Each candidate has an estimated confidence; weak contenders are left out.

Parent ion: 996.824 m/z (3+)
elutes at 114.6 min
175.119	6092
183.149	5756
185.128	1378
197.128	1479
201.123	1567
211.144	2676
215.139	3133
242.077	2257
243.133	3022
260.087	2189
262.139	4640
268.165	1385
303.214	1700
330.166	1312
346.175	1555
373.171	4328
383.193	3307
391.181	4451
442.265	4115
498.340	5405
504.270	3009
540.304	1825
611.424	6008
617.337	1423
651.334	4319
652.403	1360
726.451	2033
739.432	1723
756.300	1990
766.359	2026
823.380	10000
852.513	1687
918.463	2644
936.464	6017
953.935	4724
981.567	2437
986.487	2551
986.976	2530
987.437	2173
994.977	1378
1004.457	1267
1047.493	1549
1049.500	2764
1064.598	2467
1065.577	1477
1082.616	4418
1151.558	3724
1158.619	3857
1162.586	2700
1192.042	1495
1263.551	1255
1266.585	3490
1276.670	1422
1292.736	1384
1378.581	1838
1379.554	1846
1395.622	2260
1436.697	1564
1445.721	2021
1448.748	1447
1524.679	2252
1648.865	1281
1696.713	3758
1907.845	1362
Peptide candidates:
  IAKEPISLETPIGDEEDSQLGDFIEDK, 99%
PTMs: none | Molecular formula: C130H206N30O50 | Cleavages seen: 19 of 26 | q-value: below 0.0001 | Source protein: RNA polymerase sigma factor RpoD (rpoD, Q5LSL7) | Position in protein: 547-573 | Neutral mass: 2987.450 Da | Order taken from the database: I1-A2, K3-E4, P5-I6, P11-I12, G13-D14, S18-Q19, D26-K27
Peaks accounted for: y7+ 823.38; y8+ 936.46; internal PI-CO 183.15; y17++ 953.94; y2+ 262.14; y3+ 391.18; b10+ 1082.62; y3-H2O+ 373.17; y5+ 651.33; b4+ 442.27; y15+ 1696.71; y10+ 1151.56; y11+ 1266.59; internal PIGD 383.19; internal LE-CO 215.14; internal LE 243.13; y4+ 504.27; internal PI 211.14; y8-H2O+ 918.46; b10-H2O+ 1064.60; b9+ 981.57; y12+ 1395.62; y13+ 1524.68; y6+ 766.36; y12-NH3+ 1378.58; internal PISLE 540.30; b7+ 739.43; b8+ 852.51; internal IS 201.12; y9-NH3+ 1047.49; b10-NH3+ 1065.58; internal PIG 268.17; b12+ 1292.74; b2+ 185.13; b6+ 652.40; internal SLE 330.17; y18++ 1004.46

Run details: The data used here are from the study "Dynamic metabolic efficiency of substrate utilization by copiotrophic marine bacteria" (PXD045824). Species listed for the study: Alteromonas macleodii and Ruegeria pomeroyi DSS-3. The sample: strain: DSS-3; material: cells; medium: acetate. Proteolysis was carried out with trypsin. The mass spectrometer used for acquisition was Orbitrap Fusion.